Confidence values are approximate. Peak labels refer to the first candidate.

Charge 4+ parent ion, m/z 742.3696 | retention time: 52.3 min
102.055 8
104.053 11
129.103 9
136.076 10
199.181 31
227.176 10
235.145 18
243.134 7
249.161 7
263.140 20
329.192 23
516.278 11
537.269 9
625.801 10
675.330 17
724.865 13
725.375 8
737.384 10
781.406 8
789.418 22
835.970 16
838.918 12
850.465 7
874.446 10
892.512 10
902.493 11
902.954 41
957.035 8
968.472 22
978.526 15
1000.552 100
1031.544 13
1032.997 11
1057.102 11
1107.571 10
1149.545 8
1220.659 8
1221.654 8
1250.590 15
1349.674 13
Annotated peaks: {"329.192": "y3 +GPR", "1149.545": "y10", "1250.590": "y11 +T", "625.801": "y11²⁺", "1349.674": "y12 +V", "675.330": "y12²⁺", "724.865": "y13²⁺ +V", "781.406": "y14²⁺ +L", "838.918": "y15²⁺ +D", "874.446": "y16²⁺ +A", "902.954": "y17²⁺ +G", "968.472": "y18²⁺ +M", "1032.997": "y19²⁺ +E", "789.418": "b7", "902.493": "b8 +L", "1031.544": "b9 +E", "516.278": "b9²⁺", "249.161": "a2", "243.134": "int. LE", "102.055": "imm(E)", "104.053": "imm(M)", "136.076": "imm(Y)"}
Putative peptide: LYKESPALEMGADLVVTSMDKLMDGPR - 90%
Modified residues: none
Calculated mass: 2965.4599 Da
Protein's organism: Methanococcus maripaludis

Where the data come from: The study's record names Nitratidesulfovibrio vulgaris str. Hildenborough and Methanococcus maripaludis S2. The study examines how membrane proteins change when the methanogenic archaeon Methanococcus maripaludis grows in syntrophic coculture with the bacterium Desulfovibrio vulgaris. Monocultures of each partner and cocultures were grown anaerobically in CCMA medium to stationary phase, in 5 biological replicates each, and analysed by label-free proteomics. Sample details: treatment: monoculture; material: whole cells; medium: CCMA medium, anaerobic, 37 °C; time: stationary phase. Digestion was done with trypsin. For these measurements the instrument was Orbitrap Exploris 480 and fragmentation was done by HCD.